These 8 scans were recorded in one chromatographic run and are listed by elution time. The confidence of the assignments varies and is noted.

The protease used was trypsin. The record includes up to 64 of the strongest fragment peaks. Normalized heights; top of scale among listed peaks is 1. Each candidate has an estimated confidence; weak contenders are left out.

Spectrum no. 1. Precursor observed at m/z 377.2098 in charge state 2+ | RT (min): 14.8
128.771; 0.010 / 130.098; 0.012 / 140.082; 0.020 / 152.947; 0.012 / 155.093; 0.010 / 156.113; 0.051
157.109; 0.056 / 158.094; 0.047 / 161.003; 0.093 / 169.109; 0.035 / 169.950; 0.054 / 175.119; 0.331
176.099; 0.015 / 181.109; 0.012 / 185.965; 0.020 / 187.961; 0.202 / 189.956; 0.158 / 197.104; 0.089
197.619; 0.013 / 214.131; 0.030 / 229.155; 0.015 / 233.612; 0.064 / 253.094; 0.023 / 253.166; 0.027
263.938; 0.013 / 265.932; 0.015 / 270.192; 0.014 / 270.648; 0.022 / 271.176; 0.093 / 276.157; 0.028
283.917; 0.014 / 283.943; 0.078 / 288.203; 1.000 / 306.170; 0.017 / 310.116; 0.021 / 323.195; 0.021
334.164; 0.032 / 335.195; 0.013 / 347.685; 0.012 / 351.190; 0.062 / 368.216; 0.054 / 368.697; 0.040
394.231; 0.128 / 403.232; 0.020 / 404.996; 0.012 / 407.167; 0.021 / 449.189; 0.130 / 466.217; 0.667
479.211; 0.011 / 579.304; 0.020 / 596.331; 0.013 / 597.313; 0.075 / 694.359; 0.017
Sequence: unidentified
Neutral mass: 752.405 Da

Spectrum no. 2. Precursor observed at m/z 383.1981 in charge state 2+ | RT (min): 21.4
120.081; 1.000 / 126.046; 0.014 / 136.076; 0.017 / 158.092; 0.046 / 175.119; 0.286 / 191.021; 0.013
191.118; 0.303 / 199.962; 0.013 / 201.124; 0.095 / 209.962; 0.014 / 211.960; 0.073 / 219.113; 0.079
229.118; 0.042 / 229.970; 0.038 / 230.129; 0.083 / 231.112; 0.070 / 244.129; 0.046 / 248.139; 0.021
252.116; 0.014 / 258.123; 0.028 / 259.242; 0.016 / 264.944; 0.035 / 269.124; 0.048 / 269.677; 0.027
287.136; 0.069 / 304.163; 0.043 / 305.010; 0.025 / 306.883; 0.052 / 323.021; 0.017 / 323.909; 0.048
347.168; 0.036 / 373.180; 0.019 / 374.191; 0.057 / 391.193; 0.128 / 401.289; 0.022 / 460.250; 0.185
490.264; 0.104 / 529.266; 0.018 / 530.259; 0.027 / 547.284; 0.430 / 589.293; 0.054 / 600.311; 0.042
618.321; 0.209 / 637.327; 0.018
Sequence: FASGVER
Certainty: 85%
Formula: C33H52N10O11
Error: -0.1 ppm
Neutral mass: 764.382 Da
Annotation: immonium F = 120.081 | y1-NH3 = 158.092 | y1 = 175.119 | a2 = 191.118 | internal VE-CO = 201.124 | b2 = 219.113 | internal VE = 229.118 | internal SGV = 244.129 | y2-NH3 = 287.136 | y2 = 304.163 | precursor-H2O++ = 374.191 | y4 = 460.250 | y5-NH3 = 530.259 | y5 = 547.284 | y6-H2O = 600.311 | y6 = 618.321

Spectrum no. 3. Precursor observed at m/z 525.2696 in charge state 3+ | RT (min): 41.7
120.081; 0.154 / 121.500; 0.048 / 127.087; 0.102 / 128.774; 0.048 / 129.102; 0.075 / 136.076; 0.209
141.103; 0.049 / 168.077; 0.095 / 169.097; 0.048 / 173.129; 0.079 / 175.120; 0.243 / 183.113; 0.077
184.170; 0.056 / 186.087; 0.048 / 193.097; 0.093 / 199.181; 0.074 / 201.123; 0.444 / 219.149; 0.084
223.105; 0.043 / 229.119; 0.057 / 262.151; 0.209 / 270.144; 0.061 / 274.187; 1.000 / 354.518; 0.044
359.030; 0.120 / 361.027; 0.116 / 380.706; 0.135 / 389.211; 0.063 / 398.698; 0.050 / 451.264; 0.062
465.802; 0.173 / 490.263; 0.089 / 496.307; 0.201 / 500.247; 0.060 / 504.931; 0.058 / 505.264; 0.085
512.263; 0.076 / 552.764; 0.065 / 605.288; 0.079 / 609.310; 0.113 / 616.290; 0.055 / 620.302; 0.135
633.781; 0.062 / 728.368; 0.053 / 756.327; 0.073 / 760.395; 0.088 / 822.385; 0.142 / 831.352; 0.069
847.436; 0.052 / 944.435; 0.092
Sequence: none found
Neutral mass: 1572.787 Da

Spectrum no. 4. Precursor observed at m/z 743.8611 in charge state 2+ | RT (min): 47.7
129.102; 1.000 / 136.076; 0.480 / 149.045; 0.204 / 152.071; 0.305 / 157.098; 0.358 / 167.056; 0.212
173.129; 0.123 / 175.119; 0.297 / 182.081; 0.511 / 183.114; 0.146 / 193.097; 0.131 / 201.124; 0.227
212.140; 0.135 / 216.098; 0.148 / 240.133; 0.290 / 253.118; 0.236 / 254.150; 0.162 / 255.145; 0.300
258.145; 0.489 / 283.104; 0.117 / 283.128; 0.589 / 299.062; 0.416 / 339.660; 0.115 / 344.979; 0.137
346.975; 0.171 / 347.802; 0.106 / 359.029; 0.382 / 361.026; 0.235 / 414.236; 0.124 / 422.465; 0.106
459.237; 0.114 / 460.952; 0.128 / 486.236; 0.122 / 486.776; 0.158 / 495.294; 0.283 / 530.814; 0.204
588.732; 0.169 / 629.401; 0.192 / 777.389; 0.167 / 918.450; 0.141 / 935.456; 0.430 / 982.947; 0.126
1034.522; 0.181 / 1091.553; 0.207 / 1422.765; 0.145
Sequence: not identified
Neutral mass: 1485.708 Da

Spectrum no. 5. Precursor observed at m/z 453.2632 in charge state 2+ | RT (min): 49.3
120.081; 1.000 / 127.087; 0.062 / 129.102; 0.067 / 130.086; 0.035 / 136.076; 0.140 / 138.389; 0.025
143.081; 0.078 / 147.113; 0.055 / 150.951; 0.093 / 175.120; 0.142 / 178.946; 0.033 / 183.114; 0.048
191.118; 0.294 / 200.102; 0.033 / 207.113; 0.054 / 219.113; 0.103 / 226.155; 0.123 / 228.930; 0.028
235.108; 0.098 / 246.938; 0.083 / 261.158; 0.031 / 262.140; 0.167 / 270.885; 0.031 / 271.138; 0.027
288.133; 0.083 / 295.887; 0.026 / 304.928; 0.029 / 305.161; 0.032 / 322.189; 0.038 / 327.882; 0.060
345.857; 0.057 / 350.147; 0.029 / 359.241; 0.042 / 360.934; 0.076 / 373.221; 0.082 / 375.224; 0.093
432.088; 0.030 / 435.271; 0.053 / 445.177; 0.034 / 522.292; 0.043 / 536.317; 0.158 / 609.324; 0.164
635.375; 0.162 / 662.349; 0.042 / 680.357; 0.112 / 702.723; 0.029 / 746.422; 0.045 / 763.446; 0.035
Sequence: AAQVTLFR
Certainty: 90%
Formula: C41H68N12O11
Error: -1.3 ppm
Neutral mass: 904.512 Da
Annotation: immonium F = 120.081 | b2 = 143.081 | y1 = 175.120 | b3 = 271.138 | y2-NH3 = 305.161 | y2 = 322.189 | y6-H2O++ = 373.221 | y3 = 435.271 | y4 = 536.317 | y6-NH3 = 746.422 | y6 = 763.446

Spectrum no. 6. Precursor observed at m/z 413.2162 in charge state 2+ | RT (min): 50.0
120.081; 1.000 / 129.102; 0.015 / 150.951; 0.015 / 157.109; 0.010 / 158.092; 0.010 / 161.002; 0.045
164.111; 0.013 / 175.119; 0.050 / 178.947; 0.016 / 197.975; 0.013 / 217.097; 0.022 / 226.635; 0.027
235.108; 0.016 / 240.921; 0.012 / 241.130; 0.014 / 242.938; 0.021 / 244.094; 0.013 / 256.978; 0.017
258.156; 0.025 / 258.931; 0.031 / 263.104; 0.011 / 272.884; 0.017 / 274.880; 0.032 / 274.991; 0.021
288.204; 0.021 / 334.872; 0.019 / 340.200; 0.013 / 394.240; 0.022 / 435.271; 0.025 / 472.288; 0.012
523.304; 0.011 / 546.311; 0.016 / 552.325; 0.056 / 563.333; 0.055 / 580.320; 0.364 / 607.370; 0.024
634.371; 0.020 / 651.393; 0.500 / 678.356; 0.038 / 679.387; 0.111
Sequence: DFGAFLR
Certainty: 30%
Neutral mass: 824.418 Da
Annotation: immonium F = 120.081 | y1-H2O = 157.109 | y1-NH3 = 158.092 | y1 = 175.119 | a2 = 235.108 | b2 = 263.104 | y2 = 288.204 | y3 = 435.271 | y5-NH3 = 546.311 | y5 = 563.333

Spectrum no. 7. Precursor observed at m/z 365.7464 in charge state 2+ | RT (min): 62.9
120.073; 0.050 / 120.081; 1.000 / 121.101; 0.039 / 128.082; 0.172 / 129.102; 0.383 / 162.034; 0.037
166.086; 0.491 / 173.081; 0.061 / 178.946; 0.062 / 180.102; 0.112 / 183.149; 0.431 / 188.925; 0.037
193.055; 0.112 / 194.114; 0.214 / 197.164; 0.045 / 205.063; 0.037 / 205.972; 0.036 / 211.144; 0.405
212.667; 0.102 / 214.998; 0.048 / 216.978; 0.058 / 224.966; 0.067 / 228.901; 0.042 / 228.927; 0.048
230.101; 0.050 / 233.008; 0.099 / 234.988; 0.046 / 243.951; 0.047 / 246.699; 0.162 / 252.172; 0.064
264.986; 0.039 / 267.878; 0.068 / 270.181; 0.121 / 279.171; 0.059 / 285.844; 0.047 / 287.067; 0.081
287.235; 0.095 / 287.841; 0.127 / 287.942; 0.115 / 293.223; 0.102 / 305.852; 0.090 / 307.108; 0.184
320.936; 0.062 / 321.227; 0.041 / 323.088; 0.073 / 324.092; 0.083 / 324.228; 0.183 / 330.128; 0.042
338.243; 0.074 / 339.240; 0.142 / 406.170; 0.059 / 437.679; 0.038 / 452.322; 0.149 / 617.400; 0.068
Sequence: no confident match
Neutral mass: 729.478 Da

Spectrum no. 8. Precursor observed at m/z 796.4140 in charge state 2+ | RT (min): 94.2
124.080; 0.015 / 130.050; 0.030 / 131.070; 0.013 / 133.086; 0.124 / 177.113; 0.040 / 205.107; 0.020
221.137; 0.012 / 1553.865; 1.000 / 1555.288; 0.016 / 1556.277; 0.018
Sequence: unassigned
Neutral mass: 1590.813 Da